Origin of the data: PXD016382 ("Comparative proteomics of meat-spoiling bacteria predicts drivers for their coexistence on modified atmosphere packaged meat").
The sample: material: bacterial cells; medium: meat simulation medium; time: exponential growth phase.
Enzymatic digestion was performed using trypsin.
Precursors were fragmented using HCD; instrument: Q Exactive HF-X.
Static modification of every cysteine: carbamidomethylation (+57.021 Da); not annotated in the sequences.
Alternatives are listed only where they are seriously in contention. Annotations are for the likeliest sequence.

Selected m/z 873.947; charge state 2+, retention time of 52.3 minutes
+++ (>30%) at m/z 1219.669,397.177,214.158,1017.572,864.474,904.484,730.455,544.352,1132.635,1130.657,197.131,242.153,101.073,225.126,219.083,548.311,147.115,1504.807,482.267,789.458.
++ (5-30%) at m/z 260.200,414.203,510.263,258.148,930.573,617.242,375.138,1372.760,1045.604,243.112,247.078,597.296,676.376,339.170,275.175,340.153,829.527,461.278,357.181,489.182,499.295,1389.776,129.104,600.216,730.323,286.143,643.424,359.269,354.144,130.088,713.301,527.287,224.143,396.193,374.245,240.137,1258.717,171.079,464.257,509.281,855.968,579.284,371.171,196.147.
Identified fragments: {"Q immonium": 101.073, "y1-H2O": 129.104, "y1-NH3": 130.088, "y1": 147.115, "a2": 219.083, "b2": 247.078, "y2-NH3": 258.148, "y2": 275.175, "int DLQ": 357.181, "int QNQ": 371.171, "y3": 374.245, "b3": 375.138, "y4": 461.278, "b4": 489.182, "y5": 548.311, "b5-NH3": 600.216, "b5": 617.242, "y6": 676.376, "b6-NH3": 713.301, "b6": 730.323, "y7": 789.458, "y8": 904.484, "y9": 1017.572, "y10": 1130.657, "y11": 1258.717, "y12": 1372.760}
Candidate: DMQNQLLDLQSSVQK
ID confidence: high, 99%
PTMs: none
Molecular formula: C72H123N21O27S
Backbone bonds with an ion: 13 of 14
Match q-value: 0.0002
Protein match: Quaternary amine transport ATP-binding protein (RAK27_16970, A0AAW9KDZ1)
Location: 201-215
Order not fixed by the main ion series: D1-M2